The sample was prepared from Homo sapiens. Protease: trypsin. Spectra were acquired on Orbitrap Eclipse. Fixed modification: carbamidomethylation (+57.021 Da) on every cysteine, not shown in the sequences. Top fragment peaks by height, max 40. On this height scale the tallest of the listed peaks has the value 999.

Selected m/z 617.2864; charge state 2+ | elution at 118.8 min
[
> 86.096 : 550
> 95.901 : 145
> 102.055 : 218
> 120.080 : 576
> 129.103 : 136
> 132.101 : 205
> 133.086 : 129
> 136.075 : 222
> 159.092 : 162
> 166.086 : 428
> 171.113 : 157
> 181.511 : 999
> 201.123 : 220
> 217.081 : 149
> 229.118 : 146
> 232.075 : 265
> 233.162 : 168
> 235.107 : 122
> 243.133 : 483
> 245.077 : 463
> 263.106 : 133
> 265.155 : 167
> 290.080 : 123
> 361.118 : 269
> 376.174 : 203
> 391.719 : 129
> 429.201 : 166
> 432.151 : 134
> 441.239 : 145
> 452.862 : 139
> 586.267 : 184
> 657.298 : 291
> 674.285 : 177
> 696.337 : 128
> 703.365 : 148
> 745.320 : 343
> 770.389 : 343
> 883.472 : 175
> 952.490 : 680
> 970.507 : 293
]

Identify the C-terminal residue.
Leucine or isoleucine (L/I)

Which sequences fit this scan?
1) ACEALEALDEL, 99%

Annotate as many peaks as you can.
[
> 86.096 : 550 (imm(L/I))
> 95.901 : 145 (?)
> 102.055 : 218 (imm(E))
> 120.080 : 576 (?)
> 129.103 : 136 (?)
> 132.101 : 205 (y1+)
> 133.086 : 129 (?)
> 136.075 : 222 (?)
> 159.092 : 162 (?)
> 166.086 : 428 (?)
> 171.113 : 157 (?)
> 181.511 : 999 (?)
> 201.123 : 220 (?)
> 217.081 : 149 (?)
> 229.118 : 146 (?)
> 232.075 : 265 (b2+)
> 233.162 : 168 (?)
> 235.107 : 122 (?)
> 243.133 : 483 (y2-H2O+)
> 245.077 : 463 (?)
> 263.106 : 133 (?)
> 265.155 : 167 (?)
> 290.080 : 123 (?)
> 361.118 : 269 (b3+)
> 376.174 : 203 (y3+)
> 391.719 : 129 (?)
> 429.201 : 166 (internal EALD)
> 432.151 : 134 (b4+)
> 441.239 : 145 (?)
> 452.862 : 139 (?)
> 586.267 : 184 (?)
> 657.298 : 291 (?)
> 674.285 : 177 (b6+)
> 696.337 : 128 (?)
> 703.365 : 148 (?)
> 745.320 : 343 (b7+)
> 770.389 : 343 (?)
> 883.472 : 175 (?)
> 952.490 : 680 (?)
> 970.507 : 293 (?)
]

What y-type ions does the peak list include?
y1 and y3.